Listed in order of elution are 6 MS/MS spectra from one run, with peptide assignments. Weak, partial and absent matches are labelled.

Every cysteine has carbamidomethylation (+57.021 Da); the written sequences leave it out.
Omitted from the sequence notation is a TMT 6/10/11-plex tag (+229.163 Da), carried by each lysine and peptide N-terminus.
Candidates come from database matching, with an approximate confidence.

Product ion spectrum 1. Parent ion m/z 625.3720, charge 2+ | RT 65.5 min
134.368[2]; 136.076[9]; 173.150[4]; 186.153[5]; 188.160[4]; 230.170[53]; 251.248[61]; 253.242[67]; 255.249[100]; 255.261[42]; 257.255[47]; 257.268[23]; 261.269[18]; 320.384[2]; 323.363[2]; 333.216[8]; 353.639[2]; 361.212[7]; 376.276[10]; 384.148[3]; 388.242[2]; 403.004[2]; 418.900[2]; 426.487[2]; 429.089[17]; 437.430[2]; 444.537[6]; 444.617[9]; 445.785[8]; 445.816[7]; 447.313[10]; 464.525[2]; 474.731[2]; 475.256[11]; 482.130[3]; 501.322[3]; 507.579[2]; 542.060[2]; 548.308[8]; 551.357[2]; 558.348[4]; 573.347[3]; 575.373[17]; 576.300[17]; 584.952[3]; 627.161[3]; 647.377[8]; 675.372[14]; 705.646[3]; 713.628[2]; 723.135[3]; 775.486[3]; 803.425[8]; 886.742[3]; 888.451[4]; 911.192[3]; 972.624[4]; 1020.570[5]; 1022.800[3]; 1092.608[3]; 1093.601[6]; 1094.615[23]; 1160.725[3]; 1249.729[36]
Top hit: MNTVQAK, probability 80% / other, probability 20%
Assigned peaks: whole tag 230.170, a1 333.216, b1 361.212, y1 376.276, y5²⁺ 388.242, y2 447.313, b2 475.256, a3 548.308, y3-NH3 558.348, y3 575.373, b3 576.300, a4 647.377, b4 675.372, y5 775.486, b5 803.425, p 1249.729

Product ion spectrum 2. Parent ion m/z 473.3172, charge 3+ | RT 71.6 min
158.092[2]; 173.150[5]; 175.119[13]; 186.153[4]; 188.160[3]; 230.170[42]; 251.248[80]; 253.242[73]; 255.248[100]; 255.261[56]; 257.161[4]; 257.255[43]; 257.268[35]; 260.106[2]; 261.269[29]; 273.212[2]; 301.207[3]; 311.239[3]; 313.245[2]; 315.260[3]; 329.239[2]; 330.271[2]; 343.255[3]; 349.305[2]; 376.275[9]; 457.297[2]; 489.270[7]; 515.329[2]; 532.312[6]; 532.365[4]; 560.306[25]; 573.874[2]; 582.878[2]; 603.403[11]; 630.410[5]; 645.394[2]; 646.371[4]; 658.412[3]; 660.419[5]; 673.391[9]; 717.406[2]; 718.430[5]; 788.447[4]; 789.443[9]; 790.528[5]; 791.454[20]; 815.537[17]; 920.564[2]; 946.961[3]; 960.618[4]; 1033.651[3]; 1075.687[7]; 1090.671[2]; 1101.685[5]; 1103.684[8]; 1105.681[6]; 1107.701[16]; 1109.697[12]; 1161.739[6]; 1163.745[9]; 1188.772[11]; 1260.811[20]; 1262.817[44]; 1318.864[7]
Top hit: LKDAGKV, probability 70% / other, probability 30%
Assigned peaks: whole tag 230.170, a1 315.260, b1 343.255, y3 532.365, y4 603.403, y5 718.430, b3 815.537, y6 1075.687
Likely co-fragmented peptide: AMGAIVR, 2+, precursor 473.79. Ions: y1 175.119, b3 489.270, y5 515.329, b4 560.306, y6 646.371, b5 673.391

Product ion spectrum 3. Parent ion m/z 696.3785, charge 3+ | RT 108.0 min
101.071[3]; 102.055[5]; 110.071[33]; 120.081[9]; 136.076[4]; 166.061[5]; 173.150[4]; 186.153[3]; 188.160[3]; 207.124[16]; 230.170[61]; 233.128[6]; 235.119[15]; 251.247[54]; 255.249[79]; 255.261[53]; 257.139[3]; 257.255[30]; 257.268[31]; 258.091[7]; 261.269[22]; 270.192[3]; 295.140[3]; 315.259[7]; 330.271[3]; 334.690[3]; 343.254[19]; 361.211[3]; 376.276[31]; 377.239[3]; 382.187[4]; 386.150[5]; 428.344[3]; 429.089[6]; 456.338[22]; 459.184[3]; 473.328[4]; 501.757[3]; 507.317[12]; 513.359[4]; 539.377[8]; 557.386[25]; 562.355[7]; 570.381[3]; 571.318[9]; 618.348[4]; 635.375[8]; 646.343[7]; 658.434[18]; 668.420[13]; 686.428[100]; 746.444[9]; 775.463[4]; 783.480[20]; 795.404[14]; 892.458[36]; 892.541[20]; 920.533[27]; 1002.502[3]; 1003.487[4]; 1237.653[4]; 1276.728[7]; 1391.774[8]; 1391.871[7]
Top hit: LITEPHFQPCQMK, probability 99%
Assigned peaks: immonium Q 101.071, immonium E 102.055, immonium H 110.071, immonium F 120.081, PH-CO internal 207.124, whole tag 230.170, PH internal 235.119, PC internal 258.091, a1 315.259, b1 343.254, y1 376.276, PHF internal 382.187, QPC internal 386.150, a2 428.344, b2 456.338, y2 507.317, b3-H2O 539.377, b3 557.386, y3-NH3 618.348, y3 635.375, a4 658.434, b4-H2O 668.420, b4 686.428, b5 783.480, y4 795.404, y5 892.458, a6 892.541, b6 920.533, y6-NH3 1003.487

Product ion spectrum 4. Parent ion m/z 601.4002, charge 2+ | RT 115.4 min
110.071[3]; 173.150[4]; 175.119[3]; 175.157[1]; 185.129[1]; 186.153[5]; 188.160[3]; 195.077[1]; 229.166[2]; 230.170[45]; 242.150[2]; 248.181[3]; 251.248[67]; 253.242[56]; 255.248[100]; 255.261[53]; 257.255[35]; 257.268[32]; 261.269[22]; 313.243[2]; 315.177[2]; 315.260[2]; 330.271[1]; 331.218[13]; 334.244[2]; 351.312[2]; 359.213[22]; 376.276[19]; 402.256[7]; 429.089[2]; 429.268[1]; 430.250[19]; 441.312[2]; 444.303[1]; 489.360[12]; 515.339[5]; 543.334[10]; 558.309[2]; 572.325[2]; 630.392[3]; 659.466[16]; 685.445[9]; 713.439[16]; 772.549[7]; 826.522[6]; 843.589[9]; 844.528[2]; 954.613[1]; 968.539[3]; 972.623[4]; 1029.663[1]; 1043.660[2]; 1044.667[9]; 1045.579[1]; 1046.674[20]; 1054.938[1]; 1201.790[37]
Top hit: EALGLLK, probability 60% / other, probability 40%
Assigned peaks: whole tag 230.170, ALG internal 242.150, a1 331.218, b1 359.213, y1 376.276, a2 402.256, b2 430.250, y2 489.360, a3 515.339, b3 543.334, y4 659.466, a5 685.445, b5 713.439, y5 772.549, b6 826.522, y6 843.589, p 1201.790

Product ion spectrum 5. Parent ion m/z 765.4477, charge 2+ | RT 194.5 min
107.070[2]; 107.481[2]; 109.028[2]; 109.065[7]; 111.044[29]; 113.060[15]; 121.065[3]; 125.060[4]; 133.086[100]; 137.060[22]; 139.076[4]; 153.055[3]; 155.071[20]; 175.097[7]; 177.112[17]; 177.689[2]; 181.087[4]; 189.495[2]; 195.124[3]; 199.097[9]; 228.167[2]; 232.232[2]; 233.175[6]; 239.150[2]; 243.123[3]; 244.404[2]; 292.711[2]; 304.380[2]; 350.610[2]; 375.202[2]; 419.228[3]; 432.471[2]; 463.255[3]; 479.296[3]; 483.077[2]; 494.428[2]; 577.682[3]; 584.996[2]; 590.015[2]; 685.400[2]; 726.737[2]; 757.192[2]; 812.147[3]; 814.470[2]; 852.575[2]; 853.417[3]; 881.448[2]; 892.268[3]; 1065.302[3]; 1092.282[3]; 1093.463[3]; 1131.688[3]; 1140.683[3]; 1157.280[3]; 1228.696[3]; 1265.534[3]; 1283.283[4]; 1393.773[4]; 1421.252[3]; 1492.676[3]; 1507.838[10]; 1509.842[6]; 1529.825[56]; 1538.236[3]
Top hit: unidentified

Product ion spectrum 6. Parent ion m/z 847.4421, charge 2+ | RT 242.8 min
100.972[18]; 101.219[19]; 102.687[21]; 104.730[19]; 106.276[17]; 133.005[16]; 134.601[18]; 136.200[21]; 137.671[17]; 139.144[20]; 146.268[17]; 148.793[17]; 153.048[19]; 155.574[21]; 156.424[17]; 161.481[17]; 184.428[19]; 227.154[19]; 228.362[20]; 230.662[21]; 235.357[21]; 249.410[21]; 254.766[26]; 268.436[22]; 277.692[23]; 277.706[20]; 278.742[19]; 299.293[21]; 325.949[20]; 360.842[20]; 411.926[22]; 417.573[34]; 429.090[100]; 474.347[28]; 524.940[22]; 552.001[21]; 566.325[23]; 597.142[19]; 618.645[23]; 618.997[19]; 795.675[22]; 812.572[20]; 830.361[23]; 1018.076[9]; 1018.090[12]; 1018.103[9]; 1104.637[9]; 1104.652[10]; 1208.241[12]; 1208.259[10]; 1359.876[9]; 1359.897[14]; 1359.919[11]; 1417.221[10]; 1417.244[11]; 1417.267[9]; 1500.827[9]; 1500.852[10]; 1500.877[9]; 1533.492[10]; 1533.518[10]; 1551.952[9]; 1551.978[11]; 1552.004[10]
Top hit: unassigned

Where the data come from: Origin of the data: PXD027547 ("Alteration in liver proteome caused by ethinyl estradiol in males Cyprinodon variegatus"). Species of origin: Cyprinodon variegatus. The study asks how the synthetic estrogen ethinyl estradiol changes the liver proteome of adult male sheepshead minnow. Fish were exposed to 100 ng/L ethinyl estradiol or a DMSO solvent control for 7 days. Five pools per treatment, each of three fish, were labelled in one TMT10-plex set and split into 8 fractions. Enzyme used for proteolysis: trypsin. Instrument for these spectra: LTQ Orbitrap Elite.